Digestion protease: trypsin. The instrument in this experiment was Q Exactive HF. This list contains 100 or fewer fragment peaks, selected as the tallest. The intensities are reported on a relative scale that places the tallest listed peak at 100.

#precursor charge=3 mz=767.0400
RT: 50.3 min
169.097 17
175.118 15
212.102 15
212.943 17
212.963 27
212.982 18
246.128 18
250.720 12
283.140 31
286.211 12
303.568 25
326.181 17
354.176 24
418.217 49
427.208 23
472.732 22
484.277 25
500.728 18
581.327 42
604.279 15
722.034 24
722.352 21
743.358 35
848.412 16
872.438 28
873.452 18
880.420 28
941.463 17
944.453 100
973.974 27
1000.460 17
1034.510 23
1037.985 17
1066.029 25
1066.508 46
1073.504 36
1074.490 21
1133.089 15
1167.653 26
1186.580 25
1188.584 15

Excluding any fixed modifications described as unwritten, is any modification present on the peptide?
Affirmative: oxidation on M11.

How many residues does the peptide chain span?
22 residues long.

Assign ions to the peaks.
169.097	b2
175.118	y1
212.102	internal-PGG
283.140	b4
326.181	a5
354.176	b5
418.217	y3
472.732	y8^2
604.279	y5
743.358	y21^3
848.412	b17^2
880.420	y15^2
941.463	b19^2
944.453	y8
1000.460	b11
1066.029	y20^2
1073.504	y9
1186.580	y10

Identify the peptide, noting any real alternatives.
#1 APGGASVQNAM[Oxidation]LLEPDKADGWR (confidence 99%)